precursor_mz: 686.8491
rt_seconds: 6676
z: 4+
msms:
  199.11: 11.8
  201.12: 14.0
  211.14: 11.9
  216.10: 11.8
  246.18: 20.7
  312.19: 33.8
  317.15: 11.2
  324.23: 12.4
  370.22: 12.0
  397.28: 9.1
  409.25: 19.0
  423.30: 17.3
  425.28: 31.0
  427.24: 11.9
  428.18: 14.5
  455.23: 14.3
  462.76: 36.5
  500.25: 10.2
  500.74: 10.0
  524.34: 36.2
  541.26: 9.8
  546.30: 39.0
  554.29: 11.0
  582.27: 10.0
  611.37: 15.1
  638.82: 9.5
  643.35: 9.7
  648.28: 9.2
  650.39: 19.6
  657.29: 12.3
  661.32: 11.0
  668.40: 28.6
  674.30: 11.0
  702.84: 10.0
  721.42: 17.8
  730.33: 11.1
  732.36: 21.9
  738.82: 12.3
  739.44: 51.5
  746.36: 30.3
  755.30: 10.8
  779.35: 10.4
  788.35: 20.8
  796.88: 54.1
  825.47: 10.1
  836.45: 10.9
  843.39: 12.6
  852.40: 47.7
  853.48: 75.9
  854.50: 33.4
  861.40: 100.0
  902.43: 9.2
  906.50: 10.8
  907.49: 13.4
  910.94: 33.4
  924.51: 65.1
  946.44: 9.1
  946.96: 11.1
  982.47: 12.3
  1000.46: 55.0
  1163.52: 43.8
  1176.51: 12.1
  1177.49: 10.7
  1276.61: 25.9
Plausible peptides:
1. TPLIVSGANAVETSQLYHMADHYVK, 75%
2. PTLIVSGANAVETSQLYHMADHYVK, 25%
Precursor neutral mass: 2743.367 Da
Peak assignments under the best match: {"y2": 246.18, "y3": 409.25, "y4": 546.30, "y5": 661.32, "y6": 732.36, "y8": 1000.46, "y8^2+": 500.74, "y9": 1163.52, "y9^2+": 582.27, "y10": 1276.61, "y10^2+": 638.82, "y11^2+": 702.84, "y12^2+": 746.36, "y13^2+": 796.88, "y14^2+": 861.40, "y15^2+": 910.94, "y16^2+": 946.44, "b2": 199.11, "b3": 312.19, "b4": 425.28, "b5": 524.34, "b6": 611.37, "b7": 668.40, "b8": 739.44, "b9": 853.48, "b10": 924.51, "y8-18": 982.47, "y14-18^2+": 852.40, "y15-17^2+": 902.43, "b7-18": 650.39, "b8-18": 721.42, "b9-17": 836.45, "b10-18": 906.50, "b10-17": 907.49, "a4": 397.28, "int PL": 211.14, "int SQ": 216.10, "int TSQ": 317.15, "int PLI": 324.23, "int PLIV": 423.30}

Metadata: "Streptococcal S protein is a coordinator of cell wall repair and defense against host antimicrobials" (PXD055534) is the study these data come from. Sample origin: Streptococcus pneumoniae D39. Sample details: strain: D39; material: cell lysate; medium: C+Y medium; time: exponential phase (OD600 0.2); extract: GFP-Trap pull-down. The peptides come from proteins digested with trypsin. What were the spectra measured on? Orbitrap Exploris 480.